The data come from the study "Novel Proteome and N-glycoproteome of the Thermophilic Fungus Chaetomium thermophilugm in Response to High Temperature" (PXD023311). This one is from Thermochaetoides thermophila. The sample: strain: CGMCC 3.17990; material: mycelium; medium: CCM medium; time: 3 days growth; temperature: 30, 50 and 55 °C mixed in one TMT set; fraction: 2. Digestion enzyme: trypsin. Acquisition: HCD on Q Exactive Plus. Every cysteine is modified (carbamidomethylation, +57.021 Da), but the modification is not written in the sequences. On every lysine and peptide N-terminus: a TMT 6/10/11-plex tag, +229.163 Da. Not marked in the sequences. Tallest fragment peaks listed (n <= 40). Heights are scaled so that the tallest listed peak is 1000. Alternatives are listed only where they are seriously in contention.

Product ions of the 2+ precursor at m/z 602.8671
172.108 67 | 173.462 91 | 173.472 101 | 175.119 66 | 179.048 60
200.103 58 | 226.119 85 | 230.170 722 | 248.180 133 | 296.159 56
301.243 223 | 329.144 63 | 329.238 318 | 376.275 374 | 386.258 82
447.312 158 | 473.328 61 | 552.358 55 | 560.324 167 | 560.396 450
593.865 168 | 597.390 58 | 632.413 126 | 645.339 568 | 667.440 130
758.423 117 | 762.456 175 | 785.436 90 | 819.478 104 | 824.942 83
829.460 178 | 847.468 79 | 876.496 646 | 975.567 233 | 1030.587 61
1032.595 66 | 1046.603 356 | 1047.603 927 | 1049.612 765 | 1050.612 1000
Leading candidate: VGGSDLAK [0.99]
Modifications: only the fixed ones
Formula: C47[13C]8H95N11[15N]2O16
Mass error: -2.7 ppm
Explained intensity: 46%
Backbone bonds with an ion: 6 of 7
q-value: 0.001
Source protein: Phosphomannomutase (CTHT_0053830, G0SBJ8)
Position in protein: 53-60
Species: Chaetomium thermophilum
Order taken from the database: S4-D5
Peak assignments: 376.275 = y1; 447.312 = y2; 560.396 = y3; 762.456 = y5; 819.478 = y6; 876.496 = y7; 329.238 = b1; 386.258 = b2; 645.339 = b5; 758.423 = b6; 829.460 = b7; 301.243 = a1; 593.865 = parent-18^2; 230.170 = cleaved tag